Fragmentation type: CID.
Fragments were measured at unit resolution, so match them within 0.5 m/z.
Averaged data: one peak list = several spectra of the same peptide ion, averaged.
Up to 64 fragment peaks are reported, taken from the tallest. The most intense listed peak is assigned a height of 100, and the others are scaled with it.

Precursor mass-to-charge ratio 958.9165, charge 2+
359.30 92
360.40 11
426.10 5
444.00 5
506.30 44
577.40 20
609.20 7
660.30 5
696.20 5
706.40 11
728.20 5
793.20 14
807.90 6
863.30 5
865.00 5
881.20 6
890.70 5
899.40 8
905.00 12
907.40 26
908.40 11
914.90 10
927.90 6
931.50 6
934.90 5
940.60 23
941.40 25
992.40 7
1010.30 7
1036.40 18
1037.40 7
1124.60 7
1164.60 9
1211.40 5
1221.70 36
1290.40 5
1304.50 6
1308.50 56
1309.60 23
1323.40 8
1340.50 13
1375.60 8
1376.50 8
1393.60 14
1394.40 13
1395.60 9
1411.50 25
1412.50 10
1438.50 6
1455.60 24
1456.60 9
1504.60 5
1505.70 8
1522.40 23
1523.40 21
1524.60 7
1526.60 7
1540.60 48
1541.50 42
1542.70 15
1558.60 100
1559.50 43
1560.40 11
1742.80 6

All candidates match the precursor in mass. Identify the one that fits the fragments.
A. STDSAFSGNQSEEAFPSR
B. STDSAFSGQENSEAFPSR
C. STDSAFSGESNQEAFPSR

B, that is, STDSAFSGQENSEAFPSR.

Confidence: 99%
Fragment ions: 1558.60: b15 | 359.30: y3 | 1308.50: y12 | 1540.60: b15-H2O | 506.30: y4 | 1559.50: b15 13C | 1541.50: b15-H2O 13C | 1221.70: y11 | 907.40: y8 | 1411.50: b14 | 1455.60: y13 | 1309.60: y12 13C | 577.40: y5 | 1036.40: y9 | 1393.60: b14-H2O | 793.20: y7 | 1394.40: b14-H2O 13C | 1340.50: b13 | 706.40: y6 | 360.40: y3 13C | 908.40: y8 13C | 1412.50: b14 13C | 1456.60: y13 13C | 1164.60: y10 | 1323.40: b13-NH3 | 1124.60: b11 | 609.20: b6 | 1010.30: b10 | 1037.40: y9 13C | 992.40: b10-H2O | 1526.60: y14 | 1742.80: b17 | 1438.50: y13-NH3 | 881.20: b9 | 444.00: b5-H2O | 863.30: b9-H2O | 865.00: y16++ | 1290.40: y12-H2O | 696.20: b7 | 1211.40: b12